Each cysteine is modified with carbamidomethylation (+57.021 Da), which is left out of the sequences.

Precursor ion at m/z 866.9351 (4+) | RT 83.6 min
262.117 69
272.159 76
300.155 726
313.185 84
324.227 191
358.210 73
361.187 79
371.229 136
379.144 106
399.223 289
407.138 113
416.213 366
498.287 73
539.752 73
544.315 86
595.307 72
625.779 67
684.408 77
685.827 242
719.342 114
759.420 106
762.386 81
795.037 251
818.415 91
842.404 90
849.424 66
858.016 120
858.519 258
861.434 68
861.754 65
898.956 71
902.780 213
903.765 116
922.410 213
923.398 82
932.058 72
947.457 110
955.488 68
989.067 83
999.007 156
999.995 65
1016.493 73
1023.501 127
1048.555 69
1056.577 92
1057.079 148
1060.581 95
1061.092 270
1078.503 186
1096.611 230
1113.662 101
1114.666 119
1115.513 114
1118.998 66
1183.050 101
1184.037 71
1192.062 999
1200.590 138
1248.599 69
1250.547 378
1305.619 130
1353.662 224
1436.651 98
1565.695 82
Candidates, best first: {"GELVVNFPLIPGHEGAGIVESVGDGVCSMKPGDK": "highly likely"}
Modifications: only the fixed ones | Calculated monoisotopic mass: 3463.7116 Da | Mass error: -0.1 ppm | Matched intensity: 56% | Bonds covered: 14 of 33 | Source protein: Alcohol dehydrogenase 6A (class V) (Adh6a, E9Q5Z6) | Residues: 56-89 | Order not shown by the fragments: G1-L3, N6-F7, P8-L9, P11-V19, S21-V22, G23-D24, G25-V26, S28-M29, P31-K34
Peak labels:
262.117 69 internal NF
272.159 76 a3
300.155 726 b3
313.185 84 internal VVN
324.227 191 internal PLI
358.210 73 internal FPL
361.187 79 internal VNF
371.229 136 a4
379.144 106 n/a
399.223 289 b4
407.138 113 n/a
416.213 366 y4
498.287 73 b5
539.752 73 y10(2+)
544.315 86 y5
595.307 72 b6-NH3
625.779 67 y12(2+)
684.408 77 n/a
685.827 242 n/a
719.342 114 n/a
759.420 106 n/a
762.386 81 y7
795.037 251 y24(3+)
818.415 91 n/a
842.404 90 n/a
849.424 66 n/a
858.016 120 n/a
858.519 258 n/a
861.434 68 n/a
861.754 65 n/a
898.956 71 n/a
902.780 213 y27(3+)
903.765 116 n/a
922.410 213 y8
923.398 82 n/a
932.058 72 n/a
947.457 110 n/a
955.488 68 n/a
989.067 83 n/a
999.007 156 n/a
999.995 65 n/a
1016.493 73 n/a
1023.501 127 n/a
1048.555 69 n/a
1056.577 92 n/a
1057.079 148 n/a
1060.581 95 n/a
1061.092 270 n/a
1078.503 186 y10
1096.611 230 n/a
1113.662 101 n/a
1114.666 119 n/a
1115.513 114 n/a
1118.998 66 n/a
1183.050 101 y24-H2O(2+)
1184.037 71 n/a
1192.062 999 y24(2+)
1200.590 138 n/a
1248.599 69 y25(2+)
1250.547 378 y12
1305.619 130 n/a
1353.662 224 y27(2+)
1436.651 98 y14
1565.695 82 y15

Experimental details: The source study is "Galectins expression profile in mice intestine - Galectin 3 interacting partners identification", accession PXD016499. The sample under study is from Mus musculus. The study asks whether glycolipid- and galectin-driven (GL-Lect) endocytosis operates in mouse intestinal enterocytes. Galectins in jejunum enterocyte lysates were enriched with lactose beads and identified by MS. His-tagged galectin-3 bound to jejunum (versus PBS alone) was pulled down with Ni-NTA to identify its binding partners. Recorded for this sample: strain: C57BL/6; material: jejunum enterocytes. For digestion, trypsin was used. Method used for fragmentation: HCD.